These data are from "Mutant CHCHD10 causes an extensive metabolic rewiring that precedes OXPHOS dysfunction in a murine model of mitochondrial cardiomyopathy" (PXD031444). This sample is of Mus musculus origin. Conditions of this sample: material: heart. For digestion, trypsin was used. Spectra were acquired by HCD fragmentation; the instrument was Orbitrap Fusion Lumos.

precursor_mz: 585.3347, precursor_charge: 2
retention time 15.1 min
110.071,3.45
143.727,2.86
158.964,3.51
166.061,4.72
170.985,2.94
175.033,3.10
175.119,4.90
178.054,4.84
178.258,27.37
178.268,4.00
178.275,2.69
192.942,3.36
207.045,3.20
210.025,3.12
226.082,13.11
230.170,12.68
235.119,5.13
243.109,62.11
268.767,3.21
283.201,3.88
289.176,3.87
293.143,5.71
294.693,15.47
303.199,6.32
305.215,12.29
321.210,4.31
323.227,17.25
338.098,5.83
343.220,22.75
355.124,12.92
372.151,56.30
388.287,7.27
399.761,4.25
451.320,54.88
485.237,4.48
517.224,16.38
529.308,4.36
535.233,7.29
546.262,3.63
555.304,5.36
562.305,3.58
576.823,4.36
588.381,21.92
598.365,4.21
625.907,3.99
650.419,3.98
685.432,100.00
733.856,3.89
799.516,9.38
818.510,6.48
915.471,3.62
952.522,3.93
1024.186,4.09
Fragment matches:
y3	685.432
b2	243.109
b3	372.151
y1	451.320
y2	588.381
b2-NH3	226.082
b3-NH3	355.124
cleaved tag	305.215
internal PH	235.119
b4	485.237
parent-NH3++	576.823
y4++	399.761
H immonium	110.071
Best candidate: NQEIPHK(+304.21)
How sure: very high
Modified residues: a TMTpro tag on K7; Molecular formula: C45[13C]7H85N13[15N]2O15; Theoretical neutral mass: 1168.6525 Da; Precursor error: +2.0 ppm; Explained intensity: 57%; Cleavages seen: 5 of 6; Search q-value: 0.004; Source protein: Serine/threonine-protein phosphatase 6 catalytic subunit (Ppp6c, Q9CQR6); Position in protein: 182-188; Organism: Mus musculus; Measured neutral mass: 1168.655 Da; Residues the ladder does not order: N1-Q2